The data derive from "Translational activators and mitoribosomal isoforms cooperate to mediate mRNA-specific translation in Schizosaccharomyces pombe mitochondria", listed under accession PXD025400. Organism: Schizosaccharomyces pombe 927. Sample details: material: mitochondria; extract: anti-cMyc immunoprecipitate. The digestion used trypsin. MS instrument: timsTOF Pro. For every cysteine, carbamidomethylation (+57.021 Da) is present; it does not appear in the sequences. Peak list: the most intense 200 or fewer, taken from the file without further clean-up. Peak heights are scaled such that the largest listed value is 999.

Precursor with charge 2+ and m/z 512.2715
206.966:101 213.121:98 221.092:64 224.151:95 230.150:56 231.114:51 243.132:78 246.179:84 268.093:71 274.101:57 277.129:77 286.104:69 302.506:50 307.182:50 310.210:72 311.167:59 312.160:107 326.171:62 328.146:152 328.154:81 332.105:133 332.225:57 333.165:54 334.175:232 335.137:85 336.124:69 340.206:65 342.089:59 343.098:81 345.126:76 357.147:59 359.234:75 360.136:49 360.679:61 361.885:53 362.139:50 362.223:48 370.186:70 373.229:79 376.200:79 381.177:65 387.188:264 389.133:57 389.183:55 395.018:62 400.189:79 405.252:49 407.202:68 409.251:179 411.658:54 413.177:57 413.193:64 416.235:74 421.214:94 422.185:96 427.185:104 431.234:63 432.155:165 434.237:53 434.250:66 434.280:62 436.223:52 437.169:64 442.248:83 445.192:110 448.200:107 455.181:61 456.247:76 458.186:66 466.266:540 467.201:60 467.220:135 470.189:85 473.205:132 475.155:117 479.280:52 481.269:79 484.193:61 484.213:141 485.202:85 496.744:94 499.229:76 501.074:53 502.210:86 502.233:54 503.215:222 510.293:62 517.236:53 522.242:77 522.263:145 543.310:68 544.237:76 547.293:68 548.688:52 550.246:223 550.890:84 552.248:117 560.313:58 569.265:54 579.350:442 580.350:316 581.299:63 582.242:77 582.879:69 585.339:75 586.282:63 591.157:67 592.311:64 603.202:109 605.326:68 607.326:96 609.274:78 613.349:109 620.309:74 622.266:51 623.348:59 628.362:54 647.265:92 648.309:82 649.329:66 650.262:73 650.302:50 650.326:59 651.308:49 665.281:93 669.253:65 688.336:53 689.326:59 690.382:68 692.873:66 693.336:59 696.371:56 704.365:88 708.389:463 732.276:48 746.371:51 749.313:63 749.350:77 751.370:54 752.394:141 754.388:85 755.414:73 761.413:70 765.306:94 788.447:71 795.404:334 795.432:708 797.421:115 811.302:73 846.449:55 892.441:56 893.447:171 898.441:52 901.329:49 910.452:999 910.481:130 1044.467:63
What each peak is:
246.18 y2 +VK
409.25 y3 +Y
466.27 y4 +G
579.35 y5 +L
708.39 y6 +E
795.43 y7 +S
910.45 y8 +D
445.19 b4
690.38 y6-H2O
892.44 y8-H2O
427.19 b4-H2O
334.18 int. LGY
387.19 int. SELG
580.35 y5 13C
Peptide candidates:
* LDSELGYVK [almost certain, 99%]
Calculated mass: 1022.5284 Da
Bonds covered: 7 of 8
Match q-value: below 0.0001
From protein: Uncharacterized protein C15D4.11c (SPBC15D4.11c, O74316)
Residues: 48-56
Measured neutral mass: 1022.528 Da